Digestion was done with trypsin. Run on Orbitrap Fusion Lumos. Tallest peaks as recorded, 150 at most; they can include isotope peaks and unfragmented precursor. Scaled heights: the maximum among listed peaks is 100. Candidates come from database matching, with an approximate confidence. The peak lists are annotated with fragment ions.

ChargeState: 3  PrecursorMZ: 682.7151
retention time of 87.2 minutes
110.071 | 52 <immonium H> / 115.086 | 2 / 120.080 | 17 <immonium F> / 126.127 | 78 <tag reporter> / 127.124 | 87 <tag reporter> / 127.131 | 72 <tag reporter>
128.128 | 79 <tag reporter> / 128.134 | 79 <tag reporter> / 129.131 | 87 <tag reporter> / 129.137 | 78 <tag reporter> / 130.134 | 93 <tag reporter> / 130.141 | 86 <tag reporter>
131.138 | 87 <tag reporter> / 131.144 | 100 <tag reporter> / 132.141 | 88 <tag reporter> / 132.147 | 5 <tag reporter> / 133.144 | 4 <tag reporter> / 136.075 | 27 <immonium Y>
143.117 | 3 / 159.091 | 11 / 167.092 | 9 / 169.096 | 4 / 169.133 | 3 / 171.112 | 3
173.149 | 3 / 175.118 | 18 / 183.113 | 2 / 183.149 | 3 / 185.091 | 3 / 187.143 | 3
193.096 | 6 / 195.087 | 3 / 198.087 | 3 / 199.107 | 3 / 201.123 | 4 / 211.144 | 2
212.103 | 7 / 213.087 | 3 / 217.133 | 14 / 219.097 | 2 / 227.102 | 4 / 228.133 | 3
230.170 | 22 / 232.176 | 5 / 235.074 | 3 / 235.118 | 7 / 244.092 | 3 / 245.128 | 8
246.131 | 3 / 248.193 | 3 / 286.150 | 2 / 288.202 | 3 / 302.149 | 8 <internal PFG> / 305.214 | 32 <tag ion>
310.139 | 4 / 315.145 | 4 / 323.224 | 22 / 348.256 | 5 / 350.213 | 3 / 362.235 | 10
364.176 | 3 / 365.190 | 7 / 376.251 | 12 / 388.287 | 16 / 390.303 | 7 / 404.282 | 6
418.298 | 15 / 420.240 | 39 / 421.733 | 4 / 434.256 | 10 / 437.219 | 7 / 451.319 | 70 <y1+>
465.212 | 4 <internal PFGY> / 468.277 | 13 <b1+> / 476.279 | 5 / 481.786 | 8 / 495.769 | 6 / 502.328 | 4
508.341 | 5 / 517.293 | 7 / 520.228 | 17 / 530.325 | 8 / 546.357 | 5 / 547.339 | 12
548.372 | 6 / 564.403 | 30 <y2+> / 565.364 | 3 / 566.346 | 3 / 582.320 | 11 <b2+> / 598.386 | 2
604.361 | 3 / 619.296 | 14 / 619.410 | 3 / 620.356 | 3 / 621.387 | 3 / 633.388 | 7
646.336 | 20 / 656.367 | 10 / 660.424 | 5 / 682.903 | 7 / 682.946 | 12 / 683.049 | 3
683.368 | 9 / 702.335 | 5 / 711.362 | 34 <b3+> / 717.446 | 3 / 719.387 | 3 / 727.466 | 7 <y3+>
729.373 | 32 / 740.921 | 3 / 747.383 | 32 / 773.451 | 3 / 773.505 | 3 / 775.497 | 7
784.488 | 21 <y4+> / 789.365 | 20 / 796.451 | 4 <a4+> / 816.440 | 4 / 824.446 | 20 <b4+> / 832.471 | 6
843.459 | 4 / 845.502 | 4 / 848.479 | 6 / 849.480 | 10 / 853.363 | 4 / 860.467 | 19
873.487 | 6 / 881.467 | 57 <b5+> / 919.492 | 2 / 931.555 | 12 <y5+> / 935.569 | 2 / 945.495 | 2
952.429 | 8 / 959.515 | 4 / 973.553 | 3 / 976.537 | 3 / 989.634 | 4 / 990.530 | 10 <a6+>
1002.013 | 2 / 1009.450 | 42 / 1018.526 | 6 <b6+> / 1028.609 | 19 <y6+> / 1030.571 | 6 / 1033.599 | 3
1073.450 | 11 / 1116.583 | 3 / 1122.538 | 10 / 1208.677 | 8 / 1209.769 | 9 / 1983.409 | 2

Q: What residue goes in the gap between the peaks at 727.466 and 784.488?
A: Measured gap 57.022 versus residue mass 57.021: a match to glycine (G).

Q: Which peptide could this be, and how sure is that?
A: (tmtpro)-YNELGHPFGYLK(tmtpro)
Confidence: secure, 99%
Also possible: nothing close
Probable second peptide in the scan: (tmtpro)-EIGLQMHEELLK(tmtpro) (3+), giving b2+ (547.339), b3+ (604.361), b4+ (717.446), b5+ (845.502), y5+ (935.569)